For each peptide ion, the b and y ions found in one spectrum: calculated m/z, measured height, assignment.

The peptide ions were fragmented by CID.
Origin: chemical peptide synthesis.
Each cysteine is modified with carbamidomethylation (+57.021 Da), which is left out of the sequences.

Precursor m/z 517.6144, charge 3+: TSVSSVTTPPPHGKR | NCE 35
pk 175.119 0.01 <y1>;
pk 189.087 0.08 <b2>;
pk 288.155 0.03 <b3>;
pk 346.204 0.01 <y6 2+>;
pk 375.187 0.03 <b4>;
pk 394.730 0.23 <y7 2+>;
pk 445.254 0.12 <y8 2+>;
pk 462.219 0.01 <b5>;
pk 495.778 0.35 <y9 2+>;
pk 497.294 0.70 <y4>;
pk 545.312 0.15 <y10 2+>;
pk 561.288 0.03 <b6>;
pk 588.828 0.24 <y11 2+>;
pk 632.344 0.84 <y12 2+>;
pk 662.336 0.03 <b7>;
pk 681.878 1.00 <y13 2+>;
pk 691.400 0.01 <y6>;
pk 725.394 0.08 <y14 2+>;
pk 788.453 0.02 <y7>

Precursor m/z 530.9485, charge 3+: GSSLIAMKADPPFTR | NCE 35
pk 260.648 0.04 <y4 2+>;
pk 309.174 0.54 <y5 2+>;
pk 345.177 0.11 <b4>;
pk 366.687 0.08 <y6 2+>;
pk 394.720 0.03 <b8 2+>;
pk 423.235 0.03 <y3>;
pk 430.239 0.07 <b9 2+>;
pk 458.261 0.23 <b5>;
pk 466.253 0.16 <y8 2+>;
pk 487.752 0.31 <b10 2+>;
pk 520.288 0.15 <y4>;
pk 567.292 1.00 <y10 2+>;
pk 617.341 0.55 <y5>;
pk 623.834 0.70 <y11 2+>;
pk 658.339 0.05 <b13 2+>;
pk 660.339 0.04 <b7>;
pk 680.376 0.31 <y12 2+>;
pk 723.892 0.14 <y13 2+>;
pk 732.367 0.04 <y6>;
pk 788.433 0.01 <b8>;
pk 803.405 0.05 <y7>;
pk 859.471 0.03 <b9>;
pk 974.498 0.19 <b10>

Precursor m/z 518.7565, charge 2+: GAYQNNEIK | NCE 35
pk 260.197 0.08 <y2>;
pk 292.129 0.13 <b3>;
pk 309.166 0.02 <y5 2+>;
pk 373.196 0.02 <y6 2+>;
pk 389.239 0.04 <y3>;
pk 420.188 0.05 <b4>;
pk 454.727 1.00 <y7 2+>;
pk 490.246 0.10 <y8 2+>;
pk 503.282 0.15 <y4>;
pk 534.231 0.02 <b5>;
pk 617.325 0.28 <y5>;
pk 648.274 0.06 <b6>;
pk 745.384 0.25 <y6>;
pk 777.316 0.05 <b7>;
pk 890.400 0.09 <b8>;
pk 908.447 0.08 <y7>

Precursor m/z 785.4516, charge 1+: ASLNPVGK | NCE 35
pk 272.160 0.04 <b3>;
pk 303.203 0.04 <y3>;
pk 386.203 0.08 <b4>;
pk 400.255 1.00 <y4>;
pk 483.256 0.06 <b5>;
pk 514.298 0.17 <y5>;
pk 582.325 0.17 <b6>;
pk 627.382 0.12 <y6>;
pk 639.346 0.14 <b7>;
pk 714.414 0.04 <y7>

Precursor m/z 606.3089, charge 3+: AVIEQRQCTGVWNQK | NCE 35
pk 284.197 0.03 <b3>;
pk 389.214 0.02 <y3>;
pk 413.239 0.07 <b4>;
pk 416.719 0.01 <y7 2+>;
pk 493.248 0.04 <b8 2+>;
pk 496.735 0.02 <y8 2+>;
pk 541.298 0.02 <b5>;
pk 543.772 0.17 <b9 2+>;
pk 560.764 0.03 <y9 2+>;
pk 572.282 0.05 <b10 2+>;
pk 575.294 0.13 <y4>;
pk 621.817 0.05 <b11 2+>;
pk 638.814 0.10 <y10 2+>;
pk 674.362 0.03 <y5>;
pk 697.399 0.02 <b6>;
pk 702.844 0.21 <y11 2+>;
pk 714.856 0.03 <b12 2+>;
pk 731.383 0.11 <y6>;
pk 767.365 0.43 <y12 2+>;
pk 771.878 0.01 <b13 2+>;
pk 823.907 1.00 <y13 2+>;
pk 825.458 0.14 <b7>;
pk 832.431 0.06 <y7>;
pk 835.907 0.02 <b14 2+>;
pk 992.462 0.03 <y8>

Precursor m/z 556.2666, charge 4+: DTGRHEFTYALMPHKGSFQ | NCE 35
pk 217.082 0.03 <b2>;
pk 235.122 0.04 <y6 3+>;
pk 284.135 0.04 <b5 2+>;
pk 294.145 0.02 <y2>;
pk 315.479 0.01 <b8 3+>;
pk 348.657 0.19 <b6 2+>;
pk 352.180 0.07 <y6 2+>;
pk 369.833 0.02 <b9 3+>;
pk 393.512 0.02 <b10 3+>;
pk 400.706 0.63 <y7 2+>;
pk 422.191 0.16 <b7 2+>;
pk 426.882 0.03 <y11 3+>;
pk 430.204 0.03 <b4>;
pk 431.207 0.02 <b11 3+>;
pk 438.198 0.02 <y4>;
pk 460.564 0.03 <y12 3+>;
pk 466.226 0.08 <y8 2+>;
pk 472.715 0.13 <b8 2+>;
pk 474.887 0.03 <b12 3+>;
pk 507.238 0.05 <b13 3+>;
pk 509.587 0.05 <y13 3+>;
pk 558.287 0.02 <y10 2+>;
pk 566.293 0.07 <y5>;
pk 567.263 0.13 <b5>;
pk 589.765 0.57 <b10 2+>;
pk 595.623 0.03 <b15 3+>;
pk 598.287 0.04 <y15 3+>;
pk 614.630 0.05 <b16 3+>;
pk 639.819 0.27 <y11 2+>;
pk 643.641 0.04 <b17 3+>;
pk 646.307 1.00 <b11 2+>;
pk 650.321 0.02 <y16 3+>;
pk 669.328 0.42 <y17 3+>;
pk 690.342 0.14 <y12 2+>;
pk 692.663 0.19 <b18 3+>;
pk 696.306 0.10 <b6>;
pk 703.011 0.05 <y18 3+>;
pk 703.352 0.19 <y6>;
pk 711.827 0.25 <b12 2+>;
pk 760.354 0.12 <b13 2+>;
pk 763.877 0.17 <y13 2+>;
pk 800.405 0.53 <y7>;
pk 828.883 0.05 <b14 2+>;
pk 843.374 0.03 <b7>;
pk 931.445 0.04 <y8>;
pk 944.422 0.02 <b8>;
pk 1178.522 0.02 <b10>

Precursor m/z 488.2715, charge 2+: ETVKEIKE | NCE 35
pk 148.060 0.30 <y1>;
pk 229.634 0.02 <b4 2+>;
pk 231.098 0.09 <b2>;
pk 259.645 0.06 <y4 2+>;
pk 276.155 0.32 <y2>;
pk 294.155 0.11 <b5 2+>;
pk 323.692 0.08 <y5 2+>;
pk 330.166 0.06 <b3>;
pk 373.226 0.21 <y6 2+>;
pk 389.239 1.00 <y3>;
pk 414.745 0.58 <b7 2+>;
pk 423.750 0.66 <y7 2+>;
pk 458.261 0.15 <b4>;
pk 518.282 0.23 <y4>;
pk 587.304 0.68 <b5>;
pk 646.377 0.38 <y5>;
pk 700.388 0.51 <b6>;
pk 745.445 0.32 <y6>;
pk 828.483 0.47 <b7>;
pk 846.493 0.04 <y7>

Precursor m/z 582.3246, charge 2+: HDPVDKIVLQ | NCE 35
pk 253.093 0.86 <b2>;
pk 260.160 0.11 <y2>;
pk 359.229 0.02 <y3>;
pk 403.214 0.04 <b7 2+>;
pk 449.214 0.14 <b4>;
pk 452.748 0.16 <b8 2+>;
pk 456.282 0.03 <y8 2+>;
pk 472.313 0.03 <y4>;
pk 509.290 0.46 <b9 2+>;
pk 513.795 0.05 <y9 2+>;
pk 564.241 0.31 <b5>;
pk 600.408 0.08 <y5>;
pk 692.336 0.06 <b6>;
pk 715.435 0.03 <y6>;
pk 805.420 0.07 <b7>;
pk 904.489 0.24 <b8>;
pk 911.556 1.00 <y8>;
pk 1017.573 0.17 <b9>;
pk 1026.583 0.09 <y9>

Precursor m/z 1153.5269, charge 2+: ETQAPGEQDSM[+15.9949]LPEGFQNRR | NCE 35
pk 527.246 0.67 <b5>;
pk 675.833 0.93 <y11 2+>;
pk 777.411 0.60 <y6>;
pk 797.376 0.33 <y13 2+>;
pk 938.934 0.20 <y16 2+>;
pk 956.396 0.40 <b9>;
pk 974.453 0.13 <y17 2+>;
pk 1003.507 0.13 <y8>;
pk 1089.006 0.27 <y19 2+>;
pk 1350.658 1.00 <y11>;
pk 1465.685 0.07 <y12>;
pk 1529.642 0.13 <b14>

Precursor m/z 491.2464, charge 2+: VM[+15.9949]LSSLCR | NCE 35
pk 175.119 0.02 <y1>;
pk 247.111 0.26 <b2>;
pk 335.150 0.05 <y2>;
pk 360.195 0.17 <b3>;
pk 441.712 0.15 <y7 2+>;
pk 447.227 0.06 <b4>;
pk 448.234 0.05 <y3>;
pk 534.259 0.01 <b5>;
pk 535.266 0.13 <y4>;
pk 622.298 0.43 <y5>;
pk 647.343 0.01 <b6>;
pk 735.382 1.00 <y6>;
pk 807.374 0.01 <b7>;
pk 882.417 0.03 <y7>

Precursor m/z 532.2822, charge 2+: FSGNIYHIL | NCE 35
pk 235.108 0.21 <b2>;
pk 245.186 0.13 <y2>;
pk 292.129 0.09 <b3>;
pk 329.700 0.02 <y5 2+>;
pk 382.245 0.23 <y3>;
pk 406.172 0.13 <b4>;
pk 410.193 0.22 <b7 2+>;
pk 415.232 0.03 <y7 2+>;
pk 458.748 0.10 <y8 2+>;
pk 466.735 1.00 <b8 2+>;
pk 519.256 0.34 <b5>;
pk 545.308 0.82 <y4>;
pk 658.392 0.23 <y5>;
pk 682.320 0.08 <b6>;
pk 772.435 0.08 <y6>;
pk 819.378 0.18 <b7>;
pk 829.457 0.67 <y7>;
pk 916.489 0.70 <y8>;
pk 932.462 0.13 <b8>

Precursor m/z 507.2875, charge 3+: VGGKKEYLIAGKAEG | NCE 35
pk 157.097 0.03 <b2>;
pk 266.640 0.02 <y6 2+>;
pk 276.119 0.01 <y3>;
pk 323.182 0.11 <y7 2+>;
pk 342.214 0.02 <b4>;
pk 379.724 0.02 <y8 2+>;
pk 381.711 0.05 <b7 2+>;
pk 404.214 0.03 <y4>;
pk 438.253 0.30 <b8 2+>;
pk 461.235 0.54 <y5>;
pk 470.309 0.03 <b5>;
pk 494.795 0.41 <b9 2+>;
pk 525.777 0.02 <y10 2+>;
pk 530.313 0.32 <b10 2+>;
pk 532.273 1.00 <y6>;
pk 558.824 0.04 <b11 2+>;
pk 589.824 0.03 <y11 2+>;
pk 599.351 0.15 <b6>;
pk 622.872 0.07 <b12 2+>;
pk 645.357 0.51 <y7>;
pk 653.872 0.03 <y12 2+>;
pk 658.390 0.11 <b13 2+>;
pk 682.383 0.08 <y13 2+>;
pk 710.893 0.21 <y14 2+>;
pk 722.912 0.11 <b14 2+>;
pk 758.441 0.05 <y8>;
pk 762.414 0.08 <b7>;
pk 875.499 0.19 <b8>;
pk 988.583 0.01 <b9>

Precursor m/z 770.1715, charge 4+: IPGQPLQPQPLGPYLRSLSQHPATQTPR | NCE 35
pk 373.219 0.01 <y3>;
pk 385.711 0.09 <y7 2+>;
pk 396.224 0.10 <b4>;
pk 454.241 0.03 <y8 2+>;
pk 493.277 0.03 <b5>;
pk 501.278 0.01 <y4>;
pk 602.326 0.06 <y5>;
pk 606.361 0.04 <b6>;
pk 618.328 0.04 <y11 2+>;
pk 637.006 0.07 <y17 3+>;
pk 661.844 0.03 <y12 2+>;
pk 673.363 0.05 <y6>;
pk 674.701 0.03 <y18 3+>;
pk 707.052 0.28 <y19 3+>;
pk 734.420 0.26 <b7>;
pk 739.895 0.02 <y13 2+>;
pk 749.738 0.03 <y20 3+>;
pk 782.089 0.17 <y21 3+>;
pk 802.441 0.06 <b22 3+>;
pk 824.775 0.03 <y22 3+>;
pk 826.120 0.05 <b23 3+>;
pk 831.472 0.02 <b8>;
pk 859.803 0.01 <b24 3+>;
pk 862.470 0.03 <y23 3+>;
pk 877.968 0.04 <y15 2+>;
pk 894.821 1.00 <y24 3+>;
pk 902.489 0.05 <b25 3+>;
pk 907.474 0.02 <y8>;
pk 922.015 0.02 <b17 2+>;
pk 926.495 0.14 <y16 2+>;
pk 955.006 0.27 <y17 2+>;
pk 956.514 0.15 <y26 3+>;
pk 959.531 0.12 <b9>;
pk 978.557 0.01 <b18 2+>;
pk 988.865 0.02 <y27 3+>;
pk 1011.548 0.04 <y18 2+>;
pk 1022.073 0.01 <b19 2+>;
pk 1056.584 0.02 <b10>;
pk 1060.074 0.65 <y19 2+>;
pk 1086.102 0.16 <b20 2+>;
pk 1154.632 0.20 <b21 2+>;
pk 1172.630 0.40 <y21 2+>;
pk 1226.689 0.01 <b12>;
pk 1236.659 0.02 <y22 2+>

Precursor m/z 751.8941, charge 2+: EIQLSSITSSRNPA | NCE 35
pk 301.151 0.07 <y3>;
pk 371.193 0.04 <b3>;
pk 423.227 0.01 <y8 2+>;
pk 457.252 0.08 <y4>;
pk 466.743 0.05 <y9 2+>;
pk 484.277 0.05 <b4>;
pk 544.284 0.11 <y5>;
pk 566.801 0.04 <y11 2+>;
pk 571.309 0.06 <b5>;
pk 601.822 0.03 <b11 2+>;
pk 630.831 0.09 <y12 2+>;
pk 631.316 0.19 <y6>;
pk 658.341 0.20 <b6>;
pk 687.373 0.18 <y13 2+>;
pk 707.370 1.00 <b13 2+>;
pk 732.363 0.19 <y7>;
pk 771.425 0.05 <b7>;
pk 845.448 0.10 <y8>;
pk 872.472 0.09 <b8>;
pk 932.480 0.12 <y9>;
pk 959.504 0.04 <b9>;
pk 1019.512 0.10 <y10>;
pk 1046.536 0.02 <b10>;
pk 1132.596 0.05 <y11>;
pk 1202.638 0.16 <b11>;
pk 1260.654 0.02 <y12>;
pk 1316.680 0.37 <b12>